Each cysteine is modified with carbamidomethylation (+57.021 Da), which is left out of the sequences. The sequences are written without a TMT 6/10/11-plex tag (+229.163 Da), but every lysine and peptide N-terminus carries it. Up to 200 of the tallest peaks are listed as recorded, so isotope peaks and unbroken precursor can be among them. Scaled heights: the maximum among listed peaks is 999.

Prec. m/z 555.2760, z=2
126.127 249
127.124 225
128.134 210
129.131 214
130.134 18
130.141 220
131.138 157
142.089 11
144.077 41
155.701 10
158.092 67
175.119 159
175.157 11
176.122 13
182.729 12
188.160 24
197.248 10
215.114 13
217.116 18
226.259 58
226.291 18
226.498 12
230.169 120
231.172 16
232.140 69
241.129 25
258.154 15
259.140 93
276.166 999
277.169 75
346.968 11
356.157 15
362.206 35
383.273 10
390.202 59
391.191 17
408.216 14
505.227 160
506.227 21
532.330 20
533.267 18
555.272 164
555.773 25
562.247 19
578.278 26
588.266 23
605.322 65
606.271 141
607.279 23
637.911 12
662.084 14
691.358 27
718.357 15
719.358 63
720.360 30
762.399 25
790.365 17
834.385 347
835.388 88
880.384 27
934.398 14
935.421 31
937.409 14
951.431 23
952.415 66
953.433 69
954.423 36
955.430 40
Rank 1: CDTIDTR
Match probability: 0.99
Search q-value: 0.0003 | From protein: Kin of IRRE-like protein 1 (KIRREL1, Q96J84) | Protein positions: 587-593 | Taxon: Homo sapiens | Neutral mass: 1108.537 Da | Order not fixed by the main ion series: none
What each peak is: 126.13 reporter; 127.12 reporter; 128.13 reporter; 129.13 reporter; 130.13 reporter; 130.14 reporter; 131.14 reporter; 158.09 y1-17; 175.12 y1; 176.12 y1 13C; 230.17 whole tag; 231.17 whole tag 13C; 258.15 y2-18; 259.14 y2-17; 276.17 y2; 277.17 y2 13C; 362.21 a1; 390.20 b1; 391.19 y3; 505.23 b2; 506.23 b2 13C; 555.27 precursor^2; 555.77 precursor^2 13C; 578.28 a3; 588.27 b3-18; 605.32 y5; 606.27 b3; 607.28 b3 13C; 691.36 a4; 719.36 b4; 720.36 b4 13C; 834.39 b5; 835.39 b5 13C; 935.42 b6

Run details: Taxon: Homo sapiens. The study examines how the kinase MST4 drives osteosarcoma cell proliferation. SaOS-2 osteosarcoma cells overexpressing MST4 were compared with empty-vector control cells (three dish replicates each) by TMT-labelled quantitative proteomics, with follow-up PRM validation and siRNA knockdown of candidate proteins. Recorded for this sample: strain: SaOS-2; material: osteosarcoma cells; tmt mix: MST4 overexpression and empty vector control, three replicates each. The protease used was trypsin. Tandem mass spectra were obtained on Orbitrap Fusion by means of HCD fragmentation.